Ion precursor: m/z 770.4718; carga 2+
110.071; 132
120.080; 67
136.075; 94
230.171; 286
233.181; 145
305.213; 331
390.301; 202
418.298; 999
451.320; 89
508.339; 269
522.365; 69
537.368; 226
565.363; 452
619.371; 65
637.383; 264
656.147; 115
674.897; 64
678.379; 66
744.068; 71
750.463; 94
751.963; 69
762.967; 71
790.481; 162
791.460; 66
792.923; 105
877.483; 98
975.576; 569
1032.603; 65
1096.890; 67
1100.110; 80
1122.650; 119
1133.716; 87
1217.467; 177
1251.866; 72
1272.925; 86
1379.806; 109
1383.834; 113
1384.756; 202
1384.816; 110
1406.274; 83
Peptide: [TMTpro]-LFPQLEGK[TMTpro] (0.99)
Monoisotopic mass: 1538.9318 Da; Mass error: -1.8 ppm; Protein match: All-trans-retinol 13,14-reductase (RETSAT, Q6NUM9); Residues: 504-511; Observed mass: 1538.929 Da; Order taken from the database: P3-Q4
Fragment matches:
110.071; 132 (none)
120.080; 67 (imm. F)
136.075; 94 (none)
230.171; 286 (none)
233.181; 145 (none)
305.213; 331 (intact tag)
390.301; 202 (a1)
418.298; 999 (b1)
451.320; 89 (y1)
508.339; 269 (y2)
522.365; 69 (none)
537.368; 226 (a2)
565.363; 452 (b2)
619.371; 65 (y3-H2O)
637.383; 264 (y3)
656.147; 115 (none)
674.897; 64 (none)
678.379; 66 (none)
744.068; 71 (none)
750.463; 94 (y4)
751.963; 69 (none)
762.967; 71 (none)
790.481; 162 (b4)
791.460; 66 (none)
792.923; 105 (none)
877.483; 98 (none)
975.576; 569 (y6)
1032.603; 65 (b6)
1096.890; 67 (none)
1100.110; 80 (none)
1122.650; 119 (y7)
1133.716; 87 (none)
1217.467; 177 (none)
1251.866; 72 (none)
1272.925; 86 (none)
1379.806; 109 (none)
1383.834; 113 (none)
1384.756; 202 (none)
1384.816; 110 (none)
1406.274; 83 (none)

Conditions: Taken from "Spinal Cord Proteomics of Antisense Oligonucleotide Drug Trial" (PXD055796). The sample was taken from Homo sapiens. Conditions of this sample: run type: fraction series; material: spinal cord tissue; extract: high-pH reversed-phase peptide fraction; fraction: 23. Digestion enzyme: trypsin. Mass spectrometer Orbitrap Astral, fragmentation HCD.